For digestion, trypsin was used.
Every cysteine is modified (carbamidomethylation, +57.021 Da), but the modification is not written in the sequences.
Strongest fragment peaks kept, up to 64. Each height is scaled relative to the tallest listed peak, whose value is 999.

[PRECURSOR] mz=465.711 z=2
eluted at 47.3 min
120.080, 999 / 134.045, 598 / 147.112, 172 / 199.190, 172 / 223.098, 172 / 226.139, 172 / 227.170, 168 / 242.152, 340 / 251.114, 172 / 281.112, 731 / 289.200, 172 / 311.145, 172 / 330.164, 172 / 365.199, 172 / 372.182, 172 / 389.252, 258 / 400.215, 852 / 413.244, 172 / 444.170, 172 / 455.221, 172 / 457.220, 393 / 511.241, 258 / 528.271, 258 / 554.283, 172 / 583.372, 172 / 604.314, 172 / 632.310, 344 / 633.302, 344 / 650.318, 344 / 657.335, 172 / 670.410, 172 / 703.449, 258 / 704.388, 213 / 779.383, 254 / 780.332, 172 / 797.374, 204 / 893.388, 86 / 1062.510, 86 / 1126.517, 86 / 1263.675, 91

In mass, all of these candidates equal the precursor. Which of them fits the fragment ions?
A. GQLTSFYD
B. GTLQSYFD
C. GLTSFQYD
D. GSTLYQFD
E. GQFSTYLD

The answer is B, GTLQSYFD. Matched b and y ions stand at 4 for A, 6 for B, 2 for C, 4 for D and 3 for E.

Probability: 99%
Annotation:
120.080 immonium F
134.045 y1
242.152 internal LQ
281.112 y2
400.215 b4
444.170 y3
632.310 b6-H2O
633.302 b6-NH3
650.318 b6
779.383 b7-H2O
780.332 b7-NH3
797.374 b7